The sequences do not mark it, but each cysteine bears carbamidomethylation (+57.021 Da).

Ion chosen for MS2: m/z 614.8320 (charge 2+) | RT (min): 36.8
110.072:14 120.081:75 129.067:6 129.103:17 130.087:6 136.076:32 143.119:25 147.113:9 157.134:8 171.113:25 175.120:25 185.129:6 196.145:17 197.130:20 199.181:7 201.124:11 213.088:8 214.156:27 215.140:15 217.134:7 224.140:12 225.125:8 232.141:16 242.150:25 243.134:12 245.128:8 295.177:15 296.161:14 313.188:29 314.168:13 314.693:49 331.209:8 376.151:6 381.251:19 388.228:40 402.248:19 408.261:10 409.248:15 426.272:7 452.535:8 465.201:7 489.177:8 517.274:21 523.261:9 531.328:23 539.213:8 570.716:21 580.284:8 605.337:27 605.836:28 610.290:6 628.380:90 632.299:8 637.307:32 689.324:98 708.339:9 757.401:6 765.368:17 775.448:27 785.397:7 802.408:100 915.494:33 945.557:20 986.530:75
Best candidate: QLAIIGDDINR as its M+1 isotope
ID confidence: 0.90
Elemental formula: C52H90N16O18; Calculated mass: 1226.6619 Da; Share of listed intensity explained: 48%; Bonds covered: 8 of 10; Observed mass: 1227.649 Da (M+1 peak); Stretches of unproven order: Q1-L2, I9-N10
Interpreted peaks: {"802.408": "y7", "689.324": "y6", "986.530": "y9", "915.494": "y8", "313.188": "b3", "605.836": "parent-H2O++ isotope", "214.156": "a2", "605.337": "parent-H2O++", "242.150": "b2", "143.119": "int(IG-CO)", "175.120": "y1", "171.113": "int(IG)", "517.274": "y4", "402.248": "y3", "409.248": "b4-NH3", "295.177": "b3-H2O", "296.161": "b3-NH3", "224.140": "b2-H2O", "408.261": "b4-H2O", "225.125": "b2-NH3", "157.134": "int(LA-CO)", "632.299": "y5", "426.272": "b4", "185.129": "int(LA)"}

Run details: Sample from Homo sapiens. Digestion was done with trypsin. Method used for fragmentation: HCD.